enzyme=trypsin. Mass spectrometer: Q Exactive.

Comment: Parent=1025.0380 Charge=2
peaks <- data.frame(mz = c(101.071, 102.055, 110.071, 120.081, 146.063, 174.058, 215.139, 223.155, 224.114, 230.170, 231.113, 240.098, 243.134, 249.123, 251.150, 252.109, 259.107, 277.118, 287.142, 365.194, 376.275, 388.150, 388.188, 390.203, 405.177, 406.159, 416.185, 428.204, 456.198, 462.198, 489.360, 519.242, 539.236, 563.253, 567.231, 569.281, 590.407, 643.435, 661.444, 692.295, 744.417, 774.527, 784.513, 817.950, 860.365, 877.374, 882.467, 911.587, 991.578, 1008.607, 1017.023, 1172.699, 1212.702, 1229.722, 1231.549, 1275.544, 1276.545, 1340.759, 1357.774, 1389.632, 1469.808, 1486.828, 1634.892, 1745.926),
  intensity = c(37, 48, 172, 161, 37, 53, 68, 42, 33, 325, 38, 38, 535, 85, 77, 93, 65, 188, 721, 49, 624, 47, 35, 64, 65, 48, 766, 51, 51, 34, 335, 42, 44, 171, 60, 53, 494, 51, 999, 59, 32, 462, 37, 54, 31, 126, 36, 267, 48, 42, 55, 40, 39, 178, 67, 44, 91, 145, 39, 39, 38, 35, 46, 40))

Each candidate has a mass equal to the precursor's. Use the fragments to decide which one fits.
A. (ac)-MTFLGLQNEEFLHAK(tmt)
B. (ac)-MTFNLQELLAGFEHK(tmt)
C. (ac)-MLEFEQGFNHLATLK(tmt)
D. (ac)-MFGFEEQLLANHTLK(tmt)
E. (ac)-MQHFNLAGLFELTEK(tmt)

Candidate C. How many b and y ions does each candidate match? 2 for A, 2 for B, 17 for C, 4 for D and 2 for E.

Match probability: 99%
Assigned peaks: 661.44 [y4] | 416.19 [b3] | 287.14 [b2] | 376.28 [y1] | 243.13 [LE internal] | 590.41 [y3] | 774.53 [y5] | 489.36 [y2] | 230.17 [whole tag] | 911.59 [y6] | 277.12 [EF internal] | 1229.72 [y9] | 110.07 [imm H] | 563.25 [b4] | 120.08 [imm F] | 1340.76 [y10-17] | 877.37 [b7] | 252.11 [NH internal] | 249.12 [EF-28 internal] | 251.15 [HL internal] | 215.14 [TL internal] | 405.18 [FEQ internal] | 259.11 [EF-18 internal] | 390.20 [LEF internal] | 692.30 [b5] | 174.06 [b1] | 456.20 [GFNH internal] | 643.44 [y4-18] | 365.19 [NHL internal] | 102.06 [imm E] | 406.16 [EFE internal] | 388.15 [EFE-18 internal] | 1275.54 [b10] | 223.16 [HL-28 internal] | 1008.61 [y7-17] | 519.24 [LEFE internal] | 1172.70 [y8] | 1212.70 [y9-17] | 1357.77 [y10] | 101.07 [imm Q] | 146.06 [a1] | 388.19 [a3] | 1486.83 [y11] | 462.20 [FEQG internal] | 224.11 [NH-28 internal]